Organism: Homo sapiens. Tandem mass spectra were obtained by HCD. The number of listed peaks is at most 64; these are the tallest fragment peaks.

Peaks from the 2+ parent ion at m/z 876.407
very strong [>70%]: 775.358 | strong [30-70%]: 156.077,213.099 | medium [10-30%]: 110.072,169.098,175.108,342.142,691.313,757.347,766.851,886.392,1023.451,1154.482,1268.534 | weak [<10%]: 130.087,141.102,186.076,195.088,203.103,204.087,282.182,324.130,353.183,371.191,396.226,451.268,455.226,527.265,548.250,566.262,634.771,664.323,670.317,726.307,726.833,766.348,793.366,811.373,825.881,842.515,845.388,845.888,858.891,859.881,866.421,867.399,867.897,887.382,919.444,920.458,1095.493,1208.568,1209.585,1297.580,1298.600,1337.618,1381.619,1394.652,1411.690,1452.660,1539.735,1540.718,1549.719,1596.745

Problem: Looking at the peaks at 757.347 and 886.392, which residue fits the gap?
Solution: gap=129.045; residue=glutamate (E); residue mass=129.043

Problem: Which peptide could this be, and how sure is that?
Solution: TTPALNMHESSQLEGH (99%)

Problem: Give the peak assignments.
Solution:
* 110.07 = immonium H
* 141.10 = internal PA-CO
* 156.08 = y1
* 169.10 = internal PA
* 175.11 = a2
* 195.09 = y2-H2O
* 203.10 = b2
* 213.10 = y2
* 282.18 = internal PAL
* 324.13 = y3-H2O
* 342.14 = y3
* 353.18 = b4-H2O
* 371.19 = b4
* 396.23 = internal PALN
* 455.23 = y4
* 527.27 = internal PALNM
* 566.26 = y5-NH3
* 634.77 = y11 2+
* 664.32 = internal PALNMH
* 670.32 = y6
* 691.31 = y12 2+
* 726.83 = y13 2+
* 757.35 = y7
* 766.35 = y14-H2O 2+
* 766.85 = y14-NH3 2+
* 775.36 = y14 2+
* 825.88 = y15 2+
* 866.42 = b8
* 867.40 = prec-H2O 2+
* 867.90 = prec-NH3 2+
* 886.39 = y8
* 1023.45 = y9
* 1154.48 = y10
* 1268.53 = y11
* 1297.58 = b12
* 1381.62 = y12
* 1452.66 = y13
* 1549.72 = y14
* 1596.75 = b15

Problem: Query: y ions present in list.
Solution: y1, y2, y3, y4, y6, y7, y8, y9, y10, y11, y12, y13, y14 and y15.